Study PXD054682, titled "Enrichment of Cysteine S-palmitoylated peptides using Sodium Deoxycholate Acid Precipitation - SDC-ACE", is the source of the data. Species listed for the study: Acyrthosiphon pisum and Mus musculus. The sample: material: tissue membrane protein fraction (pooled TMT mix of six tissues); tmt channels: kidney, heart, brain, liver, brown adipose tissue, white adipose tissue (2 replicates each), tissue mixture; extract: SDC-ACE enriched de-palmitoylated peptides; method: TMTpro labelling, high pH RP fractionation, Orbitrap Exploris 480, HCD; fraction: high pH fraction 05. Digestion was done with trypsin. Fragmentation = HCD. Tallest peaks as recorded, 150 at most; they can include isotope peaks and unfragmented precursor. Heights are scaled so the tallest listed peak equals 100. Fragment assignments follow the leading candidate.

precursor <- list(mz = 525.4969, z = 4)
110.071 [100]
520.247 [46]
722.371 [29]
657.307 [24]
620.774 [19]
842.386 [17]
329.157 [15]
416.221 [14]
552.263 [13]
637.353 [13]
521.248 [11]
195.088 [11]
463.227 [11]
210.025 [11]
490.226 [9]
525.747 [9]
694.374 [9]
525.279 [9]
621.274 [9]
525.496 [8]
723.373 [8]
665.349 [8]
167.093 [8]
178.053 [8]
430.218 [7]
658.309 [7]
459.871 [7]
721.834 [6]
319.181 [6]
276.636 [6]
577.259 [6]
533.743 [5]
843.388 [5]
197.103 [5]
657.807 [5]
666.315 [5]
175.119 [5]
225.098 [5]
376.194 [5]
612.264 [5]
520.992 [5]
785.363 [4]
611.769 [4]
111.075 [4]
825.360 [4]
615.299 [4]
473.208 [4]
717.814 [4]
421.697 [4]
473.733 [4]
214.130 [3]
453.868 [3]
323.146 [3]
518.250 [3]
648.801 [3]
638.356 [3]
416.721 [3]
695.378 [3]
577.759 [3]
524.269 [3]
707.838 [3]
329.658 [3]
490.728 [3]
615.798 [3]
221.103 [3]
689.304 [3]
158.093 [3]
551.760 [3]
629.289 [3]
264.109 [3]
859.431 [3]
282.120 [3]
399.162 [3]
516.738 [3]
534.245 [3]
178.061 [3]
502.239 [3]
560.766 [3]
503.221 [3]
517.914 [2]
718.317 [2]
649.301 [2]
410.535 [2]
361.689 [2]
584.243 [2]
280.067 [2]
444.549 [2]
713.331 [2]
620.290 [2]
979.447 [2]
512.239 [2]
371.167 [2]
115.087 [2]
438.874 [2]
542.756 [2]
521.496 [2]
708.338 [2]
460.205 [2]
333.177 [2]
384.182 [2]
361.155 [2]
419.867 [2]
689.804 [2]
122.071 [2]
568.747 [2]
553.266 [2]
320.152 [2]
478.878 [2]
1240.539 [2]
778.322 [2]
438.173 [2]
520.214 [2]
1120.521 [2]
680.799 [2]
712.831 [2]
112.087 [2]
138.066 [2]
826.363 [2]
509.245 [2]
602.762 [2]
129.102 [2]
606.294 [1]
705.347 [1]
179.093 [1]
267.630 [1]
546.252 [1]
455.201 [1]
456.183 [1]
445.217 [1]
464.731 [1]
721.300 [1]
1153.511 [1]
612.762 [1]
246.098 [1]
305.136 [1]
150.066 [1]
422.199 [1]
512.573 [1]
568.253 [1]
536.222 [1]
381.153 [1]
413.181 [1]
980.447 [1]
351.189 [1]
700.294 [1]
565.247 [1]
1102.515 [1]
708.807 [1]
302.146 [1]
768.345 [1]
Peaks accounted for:
175.119 → y_1
376.194 → y_4
463.227 → y_5
520.247 → y_6
657.307 → y_7
329.157 → y_7++
785.363 → y_8
842.386 → y_9
421.697 → y_9++
979.447 → y_10
490.226 → y_10++
533.743 → y_11++
1153.511 → y_12
577.259 → y_12++
1240.539 → y_13
620.774 → y_13++
689.304 → y_14++
459.871 → y_14+++
717.814 → y_15++
478.878 → y_15+++
214.130 → b_2
351.189 → b_3
552.263 → b_6
276.636 → b_6++
665.349 → b_7
333.177 → b_7++
722.371 → b_8
361.689 → b_8++
859.431 → b_9
430.218 → b_9++
473.733 → b_10++
1120.521 → b_12
560.766 → b_12++
629.289 → b_13++
419.867 → b_13+++
438.874 → b_14+++
721.834 → b_15++
546.252 → b_17+++
158.093 → y_1-NH3
302.146 → y_3-NH3
445.217 → y_5-H2O
502.239 → y_6-H2O
503.221 → y_6-NH3
320.152 → y_7-H2O++
768.345 → y_8-NH3
384.182 → y_8-H2O++
825.360 → y_9-NH3
413.181 → y_9-NH3++
568.253 → y_12-H2O++
568.747 → y_12-NH3++
611.769 → y_13-H2O++
612.264 → y_13-NH3++
708.807 → y_15-H2O++
197.103 → b_2-NH3
167.093 → b_3-H2O++
267.630 → b_6-H2O++
705.347 → b_8-NH3
464.731 → b_10-H2O++
1102.515 → b_12-H2O
551.760 → b_12-H2O++
620.290 → b_13-H2O++
648.801 → b_14-H2O++
712.831 → b_15-H2O++
524.269 → a_6
637.353 → a_7
694.374 → a_8
520.992 → p-H2O++++
525.496 → p++++
195.088 → internal HG
225.098 → internal HS
264.109 → internal HGS-H2O
282.120 → internal HGS
323.146 → internal HGQ
399.162 → internal HSSS
460.205 → internal HGQH
110.071 → imm H
112.087 → imm R-NH3
111.075 → imm H isotope
329.658 → y_7++ isotope
422.199 → y_9++ isotope
490.728 → y_10++ isotope
521.248 → p-H2O++++ isotope
521.496 → p-H2O++++ 2nd isotope
525.747 → p++++ isotope
534.245 → y_11++ isotope
553.266 → b_6 isotope
577.759 → y_12++ isotope
612.762 → y_13-NH3++ isotope
621.274 → y_13++ isotope
638.356 → a_7 isotope
649.301 → b_14-H2O++ isotope
658.309 → y_7 isotope
689.804 → y_14++ isotope
695.378 → a_8 isotope
713.331 → b_15-H2O++ isotope
718.317 → y_15++ isotope
723.373 → b_8 isotope
826.363 → y_9-NH3 isotope
843.388 → y_9 isotope
980.447 → y_10 isotope
Candidates, best first:
1. GRHGSGLGHSSSHGQHGSGSGR (confidence 0.99)
Intensity explained: 81% | Species: Homo sapiens | Observed mass: 2097.958 Da | Stretches of unproven order: G1-R2, G4-G6, G19-G21